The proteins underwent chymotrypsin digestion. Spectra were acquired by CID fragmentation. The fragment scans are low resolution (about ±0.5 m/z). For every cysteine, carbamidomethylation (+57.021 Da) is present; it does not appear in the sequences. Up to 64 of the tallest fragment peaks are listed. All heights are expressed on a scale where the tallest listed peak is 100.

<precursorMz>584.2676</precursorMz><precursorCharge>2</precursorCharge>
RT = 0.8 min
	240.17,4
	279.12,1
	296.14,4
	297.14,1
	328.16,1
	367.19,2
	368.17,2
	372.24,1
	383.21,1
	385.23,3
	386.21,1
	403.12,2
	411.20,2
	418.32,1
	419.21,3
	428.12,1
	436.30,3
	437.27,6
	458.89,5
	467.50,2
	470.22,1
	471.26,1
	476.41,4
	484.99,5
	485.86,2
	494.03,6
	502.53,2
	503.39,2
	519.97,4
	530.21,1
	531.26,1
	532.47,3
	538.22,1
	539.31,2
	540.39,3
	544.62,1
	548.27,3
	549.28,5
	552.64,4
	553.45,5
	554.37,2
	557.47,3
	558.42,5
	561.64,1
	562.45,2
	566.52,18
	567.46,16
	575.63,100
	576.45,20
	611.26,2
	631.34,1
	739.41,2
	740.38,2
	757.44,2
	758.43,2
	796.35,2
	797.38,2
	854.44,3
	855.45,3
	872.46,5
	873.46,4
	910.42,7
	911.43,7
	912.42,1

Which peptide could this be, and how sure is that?
1) EKNGKAEDNY - 0.99

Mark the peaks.
240.17 = b2-H2O; 296.14 = y2; 539.31 = b5-H2O; 557.47 = b5; 575.63 = precursor-H2O++; 796.35 = y7; 854.44 = b8-H2O; 855.45 = b8-NH3; 872.46 = b8; 873.46 = b8 isotope; 910.42 = y8

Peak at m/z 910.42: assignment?
That's y8 at m/z 910.42, in other words the last 8 residues (NGKAEDNY), charge 1+.

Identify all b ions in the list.
b5 and b8.

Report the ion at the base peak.
The annotation at m/z 575.63 is precursor-H2O++, which stands for the whole peptide after loss of water.